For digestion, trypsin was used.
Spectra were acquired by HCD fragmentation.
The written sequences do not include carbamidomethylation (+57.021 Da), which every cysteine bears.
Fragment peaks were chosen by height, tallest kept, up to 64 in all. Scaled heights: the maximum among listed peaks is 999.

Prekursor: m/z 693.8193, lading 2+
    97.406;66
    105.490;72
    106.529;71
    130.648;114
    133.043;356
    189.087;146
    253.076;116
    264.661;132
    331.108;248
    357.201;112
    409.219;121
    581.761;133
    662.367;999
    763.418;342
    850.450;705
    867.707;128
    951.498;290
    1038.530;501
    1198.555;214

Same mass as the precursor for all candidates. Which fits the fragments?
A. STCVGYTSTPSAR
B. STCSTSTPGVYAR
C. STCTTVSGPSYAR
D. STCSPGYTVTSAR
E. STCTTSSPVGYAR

Candidate B. Looking at matched b and y ions, we get 3 for A, 8 for B, 4 for C, 4 for D and 5 for E.

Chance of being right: 99%
Fragment matches:
  409.219 y3
  662.367 y6
  763.418 y7
  850.450 y8
  951.498 y9
  1038.530 y10
  1198.555 y11
  189.087 b2
  331.108 b3-H2O
  133.043 immonium C(cam)